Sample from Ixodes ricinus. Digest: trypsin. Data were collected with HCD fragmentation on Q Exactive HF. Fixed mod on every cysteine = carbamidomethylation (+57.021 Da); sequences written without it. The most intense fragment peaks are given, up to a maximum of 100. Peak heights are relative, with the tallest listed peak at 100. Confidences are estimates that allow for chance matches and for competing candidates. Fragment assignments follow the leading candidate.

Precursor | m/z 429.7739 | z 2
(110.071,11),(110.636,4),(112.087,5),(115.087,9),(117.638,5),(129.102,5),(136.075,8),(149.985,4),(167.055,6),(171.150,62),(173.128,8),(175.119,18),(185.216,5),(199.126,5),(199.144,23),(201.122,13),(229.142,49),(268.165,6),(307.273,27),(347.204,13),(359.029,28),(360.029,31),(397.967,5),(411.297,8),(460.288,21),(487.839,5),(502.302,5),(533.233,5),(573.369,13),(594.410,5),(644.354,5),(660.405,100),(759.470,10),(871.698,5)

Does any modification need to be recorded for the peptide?
None.

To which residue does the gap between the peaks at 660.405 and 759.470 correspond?
The two peaks differ by 99.065; this matches valine (V), residue mass 99.068.

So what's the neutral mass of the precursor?
It is 857.533 Da, since (m/z − 1.00728) × 2 gives that value.

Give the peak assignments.
175.12 -> y1 +R, 347.20 -> y3 +AT, 460.29 -> y4 +L, 573.37 -> y5 +L, 660.41 -> y6 +S, 759.47 -> y7 +V, 199.14 -> b2 +VV, 268.17 -> b3-H2O, 171.15 -> a2, 173.13 -> internal SL-CO, 201.12 -> internal SL, 112.09 -> Imm-R-NH3

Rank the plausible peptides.
VVSLLATR [confident, 99%]

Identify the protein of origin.
Putative secreted protein (A0A147BP27), residues 85 to 92.

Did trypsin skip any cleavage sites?
Count: 0.

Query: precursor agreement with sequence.
Error in ppm: -0.2 (calculated m/z 429.7740).

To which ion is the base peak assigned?
m/z 660.405 represents y6, namely the last 6 residues (SLLATR), charge 1+.